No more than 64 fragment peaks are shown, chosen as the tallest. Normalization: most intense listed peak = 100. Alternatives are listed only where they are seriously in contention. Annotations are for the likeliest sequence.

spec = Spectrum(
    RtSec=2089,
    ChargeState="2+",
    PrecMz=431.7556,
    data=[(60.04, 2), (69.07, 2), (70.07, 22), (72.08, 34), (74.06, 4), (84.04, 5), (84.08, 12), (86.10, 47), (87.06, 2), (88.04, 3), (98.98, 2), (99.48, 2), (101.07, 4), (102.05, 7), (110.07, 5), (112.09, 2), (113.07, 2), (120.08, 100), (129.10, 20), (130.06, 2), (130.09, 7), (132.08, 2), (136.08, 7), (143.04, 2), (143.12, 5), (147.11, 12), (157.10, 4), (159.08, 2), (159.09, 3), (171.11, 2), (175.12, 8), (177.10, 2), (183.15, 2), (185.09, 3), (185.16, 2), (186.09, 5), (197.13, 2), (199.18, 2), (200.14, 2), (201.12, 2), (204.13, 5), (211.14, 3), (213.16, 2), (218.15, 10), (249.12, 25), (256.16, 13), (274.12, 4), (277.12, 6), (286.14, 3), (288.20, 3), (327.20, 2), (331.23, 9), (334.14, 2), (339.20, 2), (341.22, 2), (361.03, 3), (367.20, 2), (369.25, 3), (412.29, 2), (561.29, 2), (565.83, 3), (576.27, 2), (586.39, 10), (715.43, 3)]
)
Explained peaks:
120.08	imm F
86.10	imm L/I
72.08	imm V
249.12	a2
129.10	y1-H2O
256.16	internal-GVV
84.08	imm K-NH3
147.11	y1
586.39	y6
218.15	y2
331.23	y3
102.05	imm E
130.09	y1-NH3
277.12	b2
84.04	imm E-H2O
157.10	internal-GV
715.43	y7
286.14	internal-EGV
369.25	internal-GVVL
200.14	y2-H2O
334.14	b3
185.16	internal-VL-CO
201.12	y2-NH3
213.16	internal-VL
412.29	y4-H2O
Possible sequences:
  FEGVVLAK (prob. 0.99)
Bonds covered: 6 of 7 | Species: Phaeodactylum tricornutum

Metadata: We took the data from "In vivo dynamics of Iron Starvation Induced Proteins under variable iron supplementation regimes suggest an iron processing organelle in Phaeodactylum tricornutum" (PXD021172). The sample was sourced from Phaeodactylum tricornutum. Protein digestion was performed with trypsin. Instrument: Q Exactive Plus.